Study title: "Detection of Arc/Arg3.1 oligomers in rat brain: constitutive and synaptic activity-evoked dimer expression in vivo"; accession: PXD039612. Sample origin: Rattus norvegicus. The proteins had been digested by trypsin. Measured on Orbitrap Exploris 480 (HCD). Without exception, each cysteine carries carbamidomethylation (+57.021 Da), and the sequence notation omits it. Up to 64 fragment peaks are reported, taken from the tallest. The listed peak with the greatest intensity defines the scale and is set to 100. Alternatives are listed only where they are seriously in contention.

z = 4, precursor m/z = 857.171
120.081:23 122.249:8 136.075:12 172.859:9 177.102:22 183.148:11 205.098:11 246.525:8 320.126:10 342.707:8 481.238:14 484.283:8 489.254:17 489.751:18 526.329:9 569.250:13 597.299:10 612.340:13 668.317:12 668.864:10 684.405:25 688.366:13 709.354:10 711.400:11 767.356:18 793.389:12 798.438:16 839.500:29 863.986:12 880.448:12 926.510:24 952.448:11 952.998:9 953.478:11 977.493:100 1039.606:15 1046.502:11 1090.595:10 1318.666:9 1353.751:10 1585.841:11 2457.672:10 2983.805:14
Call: GFDPSSPVLHELTFQAMSYDLLPIENDVYK
ID confidence: low
Observed mass: 3424.655 Da
Ion assignments: [(120.081, "Imm-F"), (136.075, "Imm-Y"), (177.102, "a2"), (205.098, "b2"), (320.126, "b3"), (489.254, "y8^2"), (767.356, "y6"), (880.448, "y7"), (977.493, "y8"), (1090.595, "y9"), (1318.666, "y11")]